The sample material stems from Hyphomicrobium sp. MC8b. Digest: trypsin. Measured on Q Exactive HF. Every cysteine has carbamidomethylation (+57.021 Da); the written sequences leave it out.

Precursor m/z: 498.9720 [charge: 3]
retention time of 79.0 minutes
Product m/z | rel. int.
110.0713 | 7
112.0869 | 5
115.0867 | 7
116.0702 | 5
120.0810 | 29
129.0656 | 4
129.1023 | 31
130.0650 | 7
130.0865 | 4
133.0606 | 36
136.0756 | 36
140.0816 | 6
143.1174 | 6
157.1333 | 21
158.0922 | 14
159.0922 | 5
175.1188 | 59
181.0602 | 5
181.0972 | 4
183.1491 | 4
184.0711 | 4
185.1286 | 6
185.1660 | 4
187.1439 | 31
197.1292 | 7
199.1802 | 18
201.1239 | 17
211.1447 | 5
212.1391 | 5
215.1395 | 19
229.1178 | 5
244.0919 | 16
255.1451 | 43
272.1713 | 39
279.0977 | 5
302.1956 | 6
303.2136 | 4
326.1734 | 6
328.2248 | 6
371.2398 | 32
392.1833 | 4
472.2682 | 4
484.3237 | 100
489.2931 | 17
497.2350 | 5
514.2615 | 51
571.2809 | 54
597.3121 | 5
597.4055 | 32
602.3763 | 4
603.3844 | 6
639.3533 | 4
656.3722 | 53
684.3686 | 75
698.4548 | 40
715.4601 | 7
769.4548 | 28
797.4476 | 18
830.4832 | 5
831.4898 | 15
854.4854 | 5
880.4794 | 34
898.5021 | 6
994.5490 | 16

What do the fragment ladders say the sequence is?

The precursor, m/z 498.9720 with charge state 3+, has neutral mass 1493.894 Da.

y ladder as read from the C-terminus, with water plus a proton (19.018) as the base:
y1 175.1188: +156.1010 = R
y2 272.1713: +97.0525 = P
y3 371.2398: +99.0685 = V
y4 484.3237: +113.0839 = L/I
y5 597.4055: +113.0818 = L/I
y6 698.4548: +101.0493 = T
Step from the last y ion to MH+: 796.45 = a gap of unknown composition

Take a proton (1.007) as the start and read the b series from the N-terminus:
b? 514.2615: +513.2542 = a gap of unknown composition
b? 571.2809: +57.0194 = G
b? 684.3686: +113.0877 = L/I
b? 797.4476: +113.0790 = L/I
b? 898.5021: +101.0545 = T

These singly charged ions give only part of the sequence: [513.2542]GLLTLLVPR. Each L may be isoleucine.

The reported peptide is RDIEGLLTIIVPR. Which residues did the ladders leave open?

The gap of 513.2542 is RDIE, calculated 513.255.
Its calculated mass is 1493.893 Da, and the precursor gives 1493.894.

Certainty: 0.99
Assigned peaks: 175.1188 y1+ | 272.1713 y2+ | 371.2398 y3+ | 484.3237 y4+ | 597.4055 y5+ | 698.4548 y6+ | 514.2615 b4+ | 571.2809 b5+ | 684.3686 b6+ | 797.4476 b7+ | 898.5021 b8+ | 158.0922 y1-NH3+ | 255.1451 y2-NH3+ | 603.3844 y11-H2O++ | 497.2350 b4-NH3+ | 880.4794 b8-H2O+ | 994.5490 b9-NH3+ | 656.3722 a6+ | 769.4548 a7+ | 187.1439 internal LT-CO | 197.1292 internal VP | 201.1239 internal DI-CO | 215.1395 internal LT | 229.1178 internal DI | 328.2248 internal LLT | 112.0869 imm R-NH3
Likely also present: DQAALYDLIWKR (3+), giving 244.0919 b2+ | 303.2136 y2+ | 489.2931 y3+ | 602.3763 y4+ | 715.4601 y5+ | 830.4832 y6+